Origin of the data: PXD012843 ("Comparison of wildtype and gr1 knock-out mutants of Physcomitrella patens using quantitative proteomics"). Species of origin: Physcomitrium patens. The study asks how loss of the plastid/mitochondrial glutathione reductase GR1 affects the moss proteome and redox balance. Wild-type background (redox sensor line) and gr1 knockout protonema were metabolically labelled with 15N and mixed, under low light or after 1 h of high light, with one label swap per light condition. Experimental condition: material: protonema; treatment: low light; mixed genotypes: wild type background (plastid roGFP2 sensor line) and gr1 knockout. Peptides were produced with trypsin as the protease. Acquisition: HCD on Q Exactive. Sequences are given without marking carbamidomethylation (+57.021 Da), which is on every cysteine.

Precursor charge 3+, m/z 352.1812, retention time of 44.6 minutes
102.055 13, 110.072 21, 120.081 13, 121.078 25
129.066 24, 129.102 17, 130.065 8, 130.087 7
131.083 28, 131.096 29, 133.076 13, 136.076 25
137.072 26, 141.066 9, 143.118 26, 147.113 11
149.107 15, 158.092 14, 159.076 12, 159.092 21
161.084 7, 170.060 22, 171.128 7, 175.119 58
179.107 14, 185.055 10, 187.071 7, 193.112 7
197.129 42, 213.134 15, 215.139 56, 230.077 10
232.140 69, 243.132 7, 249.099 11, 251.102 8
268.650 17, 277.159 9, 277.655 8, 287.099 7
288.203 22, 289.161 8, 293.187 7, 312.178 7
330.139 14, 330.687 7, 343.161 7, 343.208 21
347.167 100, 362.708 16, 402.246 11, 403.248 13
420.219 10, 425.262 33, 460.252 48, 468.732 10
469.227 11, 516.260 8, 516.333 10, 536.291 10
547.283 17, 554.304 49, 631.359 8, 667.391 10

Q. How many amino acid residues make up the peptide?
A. 9 amino acid residues.

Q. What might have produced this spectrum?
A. TNDGIEHLR - secure

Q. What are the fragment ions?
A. y(1) (175.12), y(4) (554.30), y(3) (425.26), y(2) (288.20), imm(H) (110.07), y(4)-H2O++ (268.65), y(6)++ (362.71), y(3)++ (213.13), y(1)-NH3 (158.09), imm(E) (102.06), y(8)-NH3++ (468.73), y(4)-H2O (536.29), y(5) (667.39), y(7)++ (420.22), y(4)++ (277.66), int. NDG (287.10)

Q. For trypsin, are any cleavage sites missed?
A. Zero.